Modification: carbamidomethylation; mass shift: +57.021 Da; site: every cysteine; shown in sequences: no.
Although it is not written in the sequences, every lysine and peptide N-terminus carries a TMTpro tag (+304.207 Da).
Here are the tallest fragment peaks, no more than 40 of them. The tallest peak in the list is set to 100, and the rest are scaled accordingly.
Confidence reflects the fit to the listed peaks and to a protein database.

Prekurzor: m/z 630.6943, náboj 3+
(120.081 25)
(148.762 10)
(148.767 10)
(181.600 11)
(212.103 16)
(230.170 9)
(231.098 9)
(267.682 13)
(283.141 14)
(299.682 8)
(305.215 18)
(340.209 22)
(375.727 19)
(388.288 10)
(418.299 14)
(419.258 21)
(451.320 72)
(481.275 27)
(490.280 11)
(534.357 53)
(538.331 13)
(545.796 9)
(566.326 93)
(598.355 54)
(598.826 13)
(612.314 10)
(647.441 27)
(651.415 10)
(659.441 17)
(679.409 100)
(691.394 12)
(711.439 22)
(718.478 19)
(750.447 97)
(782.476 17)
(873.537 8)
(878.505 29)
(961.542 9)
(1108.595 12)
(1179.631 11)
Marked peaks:
imm(F) 120.081
internal-TE 231.098
y2-CH4SO++ 267.682
y2++ 299.682
cleaved tag 305.215
b1 419.258
y1 451.320
y2-CH4SO 534.357
a2 538.331
b2 566.326
y2 598.355
y3-CH4SO 647.441
a3 651.415
b3 679.409
y3 711.439
y4-CH4SO 718.478
b4 750.447
y4 782.476
b5 878.505
b6-H2O 961.542
b7 1108.595
b8 1179.631
Top candidate: NFLAQTEALM(ox)K - 99%
Modifications: oxidation on M10 | Precursor mass error: +1.7 ppm | Explained intensity: 75% | Bonds covered: 9 of 10 | Neutral mass: 1889.061 Da

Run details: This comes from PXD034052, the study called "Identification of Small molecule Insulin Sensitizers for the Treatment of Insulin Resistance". The sample material stems from Mus musculus. The sample: multiplex: pooled TMTpro-16plex channels of mixed experimental conditions. The proteins were cleaved with trypsin. Instrument = Orbitrap Eclipse; fragmentation = HCD.